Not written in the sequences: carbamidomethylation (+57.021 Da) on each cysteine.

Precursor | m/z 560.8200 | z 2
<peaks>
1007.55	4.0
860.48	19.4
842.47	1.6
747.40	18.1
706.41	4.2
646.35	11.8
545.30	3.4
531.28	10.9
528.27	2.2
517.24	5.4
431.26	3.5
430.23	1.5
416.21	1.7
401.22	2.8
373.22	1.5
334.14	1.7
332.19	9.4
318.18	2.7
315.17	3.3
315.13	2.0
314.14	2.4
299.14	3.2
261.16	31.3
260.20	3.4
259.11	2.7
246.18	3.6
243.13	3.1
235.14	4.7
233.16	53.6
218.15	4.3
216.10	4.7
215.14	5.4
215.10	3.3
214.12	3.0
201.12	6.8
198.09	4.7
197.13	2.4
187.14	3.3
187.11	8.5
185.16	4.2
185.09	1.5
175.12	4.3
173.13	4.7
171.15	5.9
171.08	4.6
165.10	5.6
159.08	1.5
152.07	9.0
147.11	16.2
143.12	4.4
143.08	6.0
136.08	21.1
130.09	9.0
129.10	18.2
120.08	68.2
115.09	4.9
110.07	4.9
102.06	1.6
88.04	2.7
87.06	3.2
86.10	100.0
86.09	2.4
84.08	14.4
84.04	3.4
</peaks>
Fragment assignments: 147.11: y1 +K, 218.15: y2 +A, 332.19: y3 +N, 431.26: y4 +V, 545.30: y5 +N, 646.35: y6 +T, 747.40: y7 +T, 860.48: y8 +L, 1007.55: y9 +F, 261.16: b2 +IF, 129.10: y1-18, 130.09: y1-17, 201.12: y2-17, 315.17: y3-17, 528.27: y5-17, 842.47: y8-18, 233.16: a2, 187.14: internal-LT-28, 197.13: internal-LT-18, 198.09: internal-TN-18, 214.12: internal-NV, 215.14: internal-LT, 216.10: internal-TN, 416.21: internal-TTNV, 430.23: internal-LTTN, 84.08: Imm-K-17, 86.10: Imm-L/I, 87.06: Imm-N, 120.08: Imm-F
First choice: IFLTTNVNAK
P(correct): 99%
Elemental formula: C51H85N13O15; Error: -3.0 ppm; Intensity explained: 73%; Bonds covered: 9 of 9; Protein: Ribosome production factor 1 (RPF1, P38805); Protein's organism: Saccharomyces cerevisiae; Observed mass: 1119.625 Da; Residues the ladder does not order: none

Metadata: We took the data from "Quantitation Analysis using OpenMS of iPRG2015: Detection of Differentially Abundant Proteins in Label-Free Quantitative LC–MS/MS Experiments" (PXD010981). Material from Saccharomyces cerevisiae was analysed. Sample conditions: strain: S288c (ATCC 204508); material: tryptic digest of whole cells with spiked-in protein digests; spike-in mixture: sample 1. The peptides come from proteins digested with trypsin. Run on Q Exactive, fragmented with HCD.